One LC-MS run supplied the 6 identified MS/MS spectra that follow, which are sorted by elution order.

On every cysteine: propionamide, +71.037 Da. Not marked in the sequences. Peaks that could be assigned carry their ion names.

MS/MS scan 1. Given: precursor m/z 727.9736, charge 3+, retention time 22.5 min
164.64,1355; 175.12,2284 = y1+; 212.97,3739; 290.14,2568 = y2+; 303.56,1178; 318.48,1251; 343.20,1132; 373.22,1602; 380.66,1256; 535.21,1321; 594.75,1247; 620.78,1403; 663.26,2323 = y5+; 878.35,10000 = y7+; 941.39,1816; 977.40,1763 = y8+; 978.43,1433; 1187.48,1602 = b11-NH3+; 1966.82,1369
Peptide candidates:
1. QKSDVEEDGDTVSQEEDDR isolated at M+1, probability 90%
Mods: none
Source protein: Calnexin (CANX, A7Z066)
Residues: 553-571
Measured neutral mass: 2180.899 Da (M+1 peak)

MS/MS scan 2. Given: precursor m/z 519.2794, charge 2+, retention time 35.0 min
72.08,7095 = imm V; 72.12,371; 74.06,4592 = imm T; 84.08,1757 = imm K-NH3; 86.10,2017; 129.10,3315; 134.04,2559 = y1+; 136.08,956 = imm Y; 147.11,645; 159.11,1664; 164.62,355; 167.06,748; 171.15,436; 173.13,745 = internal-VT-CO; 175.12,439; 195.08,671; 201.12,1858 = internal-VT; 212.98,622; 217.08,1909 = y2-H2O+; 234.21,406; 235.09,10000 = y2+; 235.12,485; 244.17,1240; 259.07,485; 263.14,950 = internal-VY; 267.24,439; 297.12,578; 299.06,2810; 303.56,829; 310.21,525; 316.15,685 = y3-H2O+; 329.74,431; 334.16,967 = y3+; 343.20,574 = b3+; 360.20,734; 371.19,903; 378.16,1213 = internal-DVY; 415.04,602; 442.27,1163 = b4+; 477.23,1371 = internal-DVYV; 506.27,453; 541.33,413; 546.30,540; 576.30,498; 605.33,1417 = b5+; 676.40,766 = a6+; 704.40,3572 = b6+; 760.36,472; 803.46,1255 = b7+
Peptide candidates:
1. VKDVYVVTD, probability 99%
Mods: none
Error: +0.2 ppm
Source protein: Transmembrane glycoprotein NMB (GPNMB, A0AAA9T0T2)
Residues: 248-256
Measured neutral mass: 1036.544 Da
Peptide ends: one end was not made by the enzyme

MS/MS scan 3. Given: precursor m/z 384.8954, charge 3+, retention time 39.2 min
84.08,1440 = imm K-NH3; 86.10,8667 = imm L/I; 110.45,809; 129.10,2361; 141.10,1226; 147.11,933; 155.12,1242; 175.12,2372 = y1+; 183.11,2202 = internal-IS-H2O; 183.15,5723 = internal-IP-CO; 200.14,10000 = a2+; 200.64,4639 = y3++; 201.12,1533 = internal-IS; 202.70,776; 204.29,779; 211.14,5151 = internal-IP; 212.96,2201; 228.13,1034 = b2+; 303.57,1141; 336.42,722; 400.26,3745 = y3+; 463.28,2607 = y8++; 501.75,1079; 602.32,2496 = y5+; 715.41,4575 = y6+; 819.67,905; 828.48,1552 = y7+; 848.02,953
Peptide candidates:
1. NIPLISDPKR, probability 99%
Mods: none
Error: -1.6 ppm
Measured neutral mass: 1151.664 Da
Peptide ends: one end was not made by the enzyme

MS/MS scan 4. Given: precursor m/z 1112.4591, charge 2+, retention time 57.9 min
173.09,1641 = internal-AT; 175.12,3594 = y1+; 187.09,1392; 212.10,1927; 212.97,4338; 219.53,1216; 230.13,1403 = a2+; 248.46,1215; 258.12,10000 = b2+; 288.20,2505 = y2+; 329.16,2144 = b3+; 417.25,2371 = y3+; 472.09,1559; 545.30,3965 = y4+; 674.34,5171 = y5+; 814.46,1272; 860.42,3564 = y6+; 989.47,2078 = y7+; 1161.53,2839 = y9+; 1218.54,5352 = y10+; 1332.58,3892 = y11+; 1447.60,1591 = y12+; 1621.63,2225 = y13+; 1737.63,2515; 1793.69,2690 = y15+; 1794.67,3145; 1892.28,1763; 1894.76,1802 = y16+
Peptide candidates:
1. AWATGDCDNGGDEWEQEIR isolated at M+1, probability 99%
Mods: only the fixed ones
Source protein: Serine/threonine-protein phosphatase CPPED1 (CPPED1, Q58DC0)
Residues: 48-66
Measured neutral mass: 2222.904 Da (M+1 peak)

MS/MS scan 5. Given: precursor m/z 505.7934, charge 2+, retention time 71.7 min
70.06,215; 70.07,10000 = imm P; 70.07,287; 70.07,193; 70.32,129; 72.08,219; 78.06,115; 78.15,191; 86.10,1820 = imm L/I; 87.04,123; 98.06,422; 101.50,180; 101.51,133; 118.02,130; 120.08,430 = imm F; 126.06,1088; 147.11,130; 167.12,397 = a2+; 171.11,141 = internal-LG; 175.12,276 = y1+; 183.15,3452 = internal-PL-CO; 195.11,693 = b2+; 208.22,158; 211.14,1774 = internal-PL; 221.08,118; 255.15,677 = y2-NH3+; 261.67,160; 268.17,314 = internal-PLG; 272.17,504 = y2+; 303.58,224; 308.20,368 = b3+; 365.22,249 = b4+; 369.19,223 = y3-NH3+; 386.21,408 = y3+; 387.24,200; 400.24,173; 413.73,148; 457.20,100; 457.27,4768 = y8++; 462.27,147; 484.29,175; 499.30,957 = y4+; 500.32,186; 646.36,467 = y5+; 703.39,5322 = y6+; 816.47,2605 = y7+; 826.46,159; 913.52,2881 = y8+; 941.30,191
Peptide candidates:
1. PPLGFLNPR, probability 99%
Mods: none
Error: +1.3 ppm
Source protein: Tripeptidyl-peptidase 1 (TPP1, Q0V8B6)
Residues: 498-506
Measured neutral mass: 1009.572 Da
Peptide ends: one end was not made by the enzyme

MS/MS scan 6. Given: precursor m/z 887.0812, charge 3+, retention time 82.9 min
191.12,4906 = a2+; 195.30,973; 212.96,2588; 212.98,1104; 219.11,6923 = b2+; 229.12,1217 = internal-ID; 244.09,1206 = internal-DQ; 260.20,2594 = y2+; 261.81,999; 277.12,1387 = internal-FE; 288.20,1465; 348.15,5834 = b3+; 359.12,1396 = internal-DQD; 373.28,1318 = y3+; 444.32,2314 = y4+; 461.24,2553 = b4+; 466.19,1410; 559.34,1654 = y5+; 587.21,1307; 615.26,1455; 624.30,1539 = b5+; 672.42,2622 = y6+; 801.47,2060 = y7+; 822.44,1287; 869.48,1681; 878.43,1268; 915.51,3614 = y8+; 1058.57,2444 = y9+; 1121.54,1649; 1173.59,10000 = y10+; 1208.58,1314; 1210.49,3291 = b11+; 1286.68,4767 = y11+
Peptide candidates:
1. AFELYDQDGNGYIDE(me)NELDALLK, probability 90%
Mods: methylation on E15
Error: -4.5 ppm
Source protein: Calbindin (CALB1, P04467)
Residues: 194-216
Measured neutral mass: 2658.222 Da

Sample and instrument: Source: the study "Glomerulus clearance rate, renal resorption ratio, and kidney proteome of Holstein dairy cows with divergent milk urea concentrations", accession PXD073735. organism=Bos taurus. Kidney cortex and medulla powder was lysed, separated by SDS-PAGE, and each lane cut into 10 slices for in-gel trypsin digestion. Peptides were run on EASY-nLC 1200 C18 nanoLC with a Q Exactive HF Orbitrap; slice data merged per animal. The sample: strain: German Holstein; material: kidney cortex and medulla; medium: total mixed ration, 15% crude protein. The peptides result from digestion with trypsin. The measurements were made on Q Exactive HF.